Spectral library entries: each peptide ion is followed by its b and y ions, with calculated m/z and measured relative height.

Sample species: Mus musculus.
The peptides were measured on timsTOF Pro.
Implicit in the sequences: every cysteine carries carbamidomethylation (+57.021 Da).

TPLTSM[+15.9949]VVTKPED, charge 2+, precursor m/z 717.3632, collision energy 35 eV
mz: 312.192 | h: 36 | ion: b3+; mz: 360.140 | h: 100 | ion: y3+; mz: 413.239 | h: 47 | ion: b4+
mz: 488.235 | h: 61 | ion: y4+; mz: 500.271 | h: 33 | ion: b5+; mz: 589.283 | h: 51 | ion: y5+
mz: 647.307 | h: 37 | ion: b6+; mz: 688.351 | h: 37 | ion: y6+; mz: 746.375 | h: 31 | ion: b7+
mz: 787.420 | h: 25 | ion: y7+; mz: 845.444 | h: 26 | ion: b8+; mz: 934.455 | h: 14 | ion: y8+
mz: 946.491 | h: 56 | ion: b9+; mz: 1021.487 | h: 36 | ion: y9+; mz: 1074.586 | h: 31 | ion: b10+

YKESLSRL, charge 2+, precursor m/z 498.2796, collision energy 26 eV
mz: 375.235 | h: 28 | ion: y3+; mz: 421.208 | h: 28 | ion: b3+; mz: 488.319 | h: 51 | ion: y4+
mz: 508.240 | h: 22 | ion: b4+; mz: 575.351 | h: 71 | ion: y5+; mz: 621.324 | h: 16 | ion: b5+
mz: 704.394 | h: 100 | ion: y6+; mz: 708.356 | h: 22 | ion: b6+; mz: 832.489 | h: 58 | ion: y7+

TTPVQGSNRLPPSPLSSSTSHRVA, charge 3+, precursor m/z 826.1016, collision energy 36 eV
mz: 399.224 | h: 64 | ion: b4+; mz: 422.717 | h: 60 | ion: y8++; mz: 527.282 | h: 44 | ion: b5+
mz: 527.786 | h: 61 | ion: b10++; mz: 569.315 | h: 67 | ion: y5+; mz: 571.302 | h: 100 | ion: y11++
mz: 576.312 | h: 59 | ion: b11++; mz: 668.354 | h: 47 | ion: b13++; mz: 670.363 | h: 78 | ion: y6+
mz: 711.870 | h: 47 | ion: y14++; mz: 757.395 | h: 55 | ion: y7+; mz: 844.427 | h: 11 | ion: y8+
mz: 931.459 | h: 58 | ion: y9+; mz: 975.511 | h: 50 | ion: y19++; mz: 1039.541 | h: 61 | ion: y20++
mz: 1054.564 | h: 52 | ion: b10+

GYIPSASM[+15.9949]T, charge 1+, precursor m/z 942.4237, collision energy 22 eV
mz: 334.176 | h: 27 | ion: b3+; mz: 425.170 | h: 52 | ion: y4+; mz: 518.261 | h: 43 | ion: b5+
mz: 589.298 | h: 64 | ion: b6+; mz: 609.255 | h: 100 | ion: y6+; mz: 676.330 | h: 67 | ion: b7+
mz: 722.339 | h: 50 | ion: y7+

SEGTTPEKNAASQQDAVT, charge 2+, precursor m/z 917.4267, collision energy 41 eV
mz: 375.151 | h: 100 | ion: b4+; mz: 476.199 | h: 73 | ion: b5+; mz: 533.257 | h: 62 | ion: y5+
mz: 661.315 | h: 59 | ion: y6+; mz: 702.294 | h: 60 | ion: b7+; mz: 748.347 | h: 53 | ion: y7+
mz: 819.384 | h: 52 | ion: y8+; mz: 890.421 | h: 52 | ion: y9+; mz: 944.432 | h: 31 | ion: b9+
mz: 1015.469 | h: 72 | ion: b10+; mz: 1086.506 | h: 55 | ion: b11+

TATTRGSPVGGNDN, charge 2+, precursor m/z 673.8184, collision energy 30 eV
mz: 419.152 | h: 95 | ion: y4+; mz: 476.174 | h: 100 | ion: y5+; mz: 672.295 | h: 90 | ion: y7+
mz: 675.342 | h: 97 | ion: b7+; mz: 871.463 | h: 95 | ion: b9+; mz: 928.485 | h: 61 | ion: b10+
mz: 972.449 | h: 95 | ion: y10+; mz: 985.506 | h: 48 | ion: b11+; mz: 1073.497 | h: 84 | ion: y11+
mz: 1099.549 | h: 75 | ion: b12+

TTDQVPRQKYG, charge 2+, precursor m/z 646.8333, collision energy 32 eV
mz: 318.130 | h: 100 | ion: b3+; mz: 446.188 | h: 51 | ion: b4+; mz: 545.257 | h: 56 | ion: b5+
mz: 651.357 | h: 31 | ion: y5+; mz: 748.410 | h: 60 | ion: y6+; mz: 798.410 | h: 60 | ion: b7+
mz: 847.478 | h: 25 | ion: y7+; mz: 926.469 | h: 52 | ion: b8+; mz: 1054.564 | h: 30 | ion: b9+
mz: 1090.564 | h: 39 | ion: y9+

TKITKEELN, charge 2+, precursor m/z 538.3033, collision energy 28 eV
mz: 343.234 | h: 40 | ion: b3+; mz: 444.282 | h: 56 | ion: b4+; mz: 572.377 | h: 48 | ion: b5+
mz: 632.325 | h: 48 | ion: y5+; mz: 701.419 | h: 37 | ion: b6+; mz: 733.373 | h: 8 | ion: y6+
mz: 830.462 | h: 9 | ion: b7+; mz: 846.457 | h: 100 | ion: y7+; mz: 943.546 | h: 18 | ion: b8+

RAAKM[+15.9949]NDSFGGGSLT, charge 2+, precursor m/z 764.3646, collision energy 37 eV
mz: 299.183 | h: 100 | ion: b3+; mz: 427.278 | h: 64 | ion: b4+; mz: 491.246 | h: 53 | ion: y6+
mz: 574.313 | h: 59 | ion: b5+; mz: 638.314 | h: 26 | ion: y7+; mz: 688.356 | h: 25 | ion: b6+
mz: 803.383 | h: 56 | ion: b7+; mz: 890.415 | h: 12 | ion: b8+; mz: 1037.483 | h: 12 | ion: b9+
mz: 1094.505 | h: 11 | ion: b10+

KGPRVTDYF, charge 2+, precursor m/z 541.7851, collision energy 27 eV
mz: 329.150 | h: 69 | ion: y2+; mz: 538.346 | h: 22 | ion: b5+; mz: 545.224 | h: 56 | ion: y4+
mz: 639.394 | h: 23 | ion: b6+; mz: 644.293 | h: 81 | ion: y5+; mz: 754.421 | h: 61 | ion: b7+
mz: 897.446 | h: 78 | ion: y7+; mz: 917.484 | h: 64 | ion: b8+; mz: 954.468 | h: 100 | ion: y8+

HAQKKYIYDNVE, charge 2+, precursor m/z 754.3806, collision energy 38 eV
mz: 337.162 | h: 83 | ion: b3+; mz: 361.172 | h: 60 | ion: y3+; mz: 465.257 | h: 100 | ion: b4+
mz: 476.199 | h: 57 | ion: y4+; mz: 593.352 | h: 35 | ion: b5+; mz: 639.262 | h: 81 | ion: y5+
mz: 752.346 | h: 24 | ion: y6+; mz: 756.415 | h: 64 | ion: b6+; mz: 869.499 | h: 90 | ion: b7+
mz: 1032.562 | h: 32 | ion: b8+; mz: 1043.504 | h: 13 | ion: y8+

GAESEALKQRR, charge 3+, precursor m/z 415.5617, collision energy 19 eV
mz: 386.251 | h: 44 | ion: y6++; mz: 450.772 | h: 30 | ion: y7++; mz: 474.183 | h: 17 | ion: b5+
mz: 494.288 | h: 100 | ion: y8++; mz: 558.810 | h: 48 | ion: y9++